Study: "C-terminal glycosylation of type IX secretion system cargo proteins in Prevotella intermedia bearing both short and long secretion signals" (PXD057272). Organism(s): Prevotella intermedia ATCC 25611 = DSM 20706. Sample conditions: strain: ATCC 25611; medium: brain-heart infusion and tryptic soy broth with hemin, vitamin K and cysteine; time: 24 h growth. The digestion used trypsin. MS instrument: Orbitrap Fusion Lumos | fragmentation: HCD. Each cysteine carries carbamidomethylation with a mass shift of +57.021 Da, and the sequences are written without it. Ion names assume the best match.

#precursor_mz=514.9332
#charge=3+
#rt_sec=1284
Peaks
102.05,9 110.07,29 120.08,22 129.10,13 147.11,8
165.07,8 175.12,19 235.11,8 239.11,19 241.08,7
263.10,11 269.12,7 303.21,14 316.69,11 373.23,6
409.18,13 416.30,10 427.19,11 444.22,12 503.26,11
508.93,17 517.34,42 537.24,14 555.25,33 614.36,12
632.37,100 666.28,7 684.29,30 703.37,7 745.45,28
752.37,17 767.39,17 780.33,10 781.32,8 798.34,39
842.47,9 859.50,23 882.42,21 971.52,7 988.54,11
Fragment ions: y1 +R = 175.12; y2 +K = 303.21; y3 +L = 416.30; y4 +T = 517.34; y5 +D = 632.37; y5 2+ = 316.69; y6 +I = 745.45; y6 2+ = 373.23; y7 +N = 859.50; y8 +E = 988.54; y12 2+ = 703.37; b2 +HT = 239.11; b4 +ST = 427.19; b5 +Q = 555.25; b6 +E = 684.29; b7 +N = 798.34; y5-H2O = 614.36; y7-NH3 = 842.47; y8-NH3 = 971.52; b4-H2O = 409.18; b5-H2O = 537.24; b5-H2O 2+ = 269.12; b6-H2O = 666.28; b7-H2O = 780.33; b7-NH3 = 781.32; prec-H2O 3+ = 508.93; imm(E) = 102.05; imm(H) = 110.07
Call: HTSTQENIDTLKR [99%]
Molecular formula: C63H107N21O24 | Matched intensity: 78% | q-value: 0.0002 | Protein: Coenzyme A biosynthesis bifunctional protein CoaBC (coaBC, A0AAD1BJA8) | Organism: Prevotella intermedia | Observed mass: 1541.778 Da